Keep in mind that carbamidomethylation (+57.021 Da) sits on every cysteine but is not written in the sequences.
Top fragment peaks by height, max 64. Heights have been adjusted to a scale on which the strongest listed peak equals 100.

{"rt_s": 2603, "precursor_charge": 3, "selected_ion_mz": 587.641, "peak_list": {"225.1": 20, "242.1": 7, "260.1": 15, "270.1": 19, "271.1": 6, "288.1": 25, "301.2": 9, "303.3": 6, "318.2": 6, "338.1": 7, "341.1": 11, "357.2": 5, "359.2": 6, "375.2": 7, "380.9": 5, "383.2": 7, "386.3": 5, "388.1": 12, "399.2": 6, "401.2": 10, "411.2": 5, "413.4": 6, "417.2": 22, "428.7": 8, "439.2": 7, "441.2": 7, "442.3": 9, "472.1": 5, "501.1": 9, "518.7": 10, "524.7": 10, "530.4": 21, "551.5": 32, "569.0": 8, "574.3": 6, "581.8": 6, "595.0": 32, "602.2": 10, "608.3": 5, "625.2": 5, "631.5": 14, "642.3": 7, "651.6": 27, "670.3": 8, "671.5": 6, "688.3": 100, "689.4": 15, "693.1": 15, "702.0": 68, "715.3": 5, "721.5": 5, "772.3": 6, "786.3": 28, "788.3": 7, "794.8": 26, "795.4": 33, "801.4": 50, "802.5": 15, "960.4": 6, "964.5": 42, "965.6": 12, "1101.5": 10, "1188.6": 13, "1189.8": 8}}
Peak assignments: {"303.3": "y2", "417.2": "y3", "688.3": "y6", "801.4": "y7", "401.2": "y7++", "964.5": "y8", "1101.5": "y9", "551.5": "y9++", "1188.6": "y10", "595.0": "y10++", "651.6": "y11++", "702.0": "y12++", "795.4": "y13++", "359.2": "b3", "960.4": "b8", "670.3": "y6-H2O", "693.1": "y12-H2O++", "341.1": "b3-H2O", "442.3": "b4-H2O", "530.4": "y4 or y13+++", "689.4": "y6 isotope", "802.5": "y7 isotope", "965.6": "y8 isotope"}
Plausible peptides:
  ATWTISHYIGTLNQR, 99%
PTMs: none | Explained intensity: 60% | Bonds covered: 10 of 14 | Order not fixed by the main ion series: A1-T2, G10-L12, Q14-R15

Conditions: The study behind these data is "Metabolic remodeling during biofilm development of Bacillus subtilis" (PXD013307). The sample derives from Bacillus subtilis subsp. subtilis NCIB 3610 = ATCC 6051 = DSM 10. Sample conditions: strain: NCIB 3610; material: pellicle biofilm cells; time: 32 h. Enzymatic digestion was performed using trypsin. Fragmentation method: HCD. The fragment scans are low resolution (about ±0.5 m/z).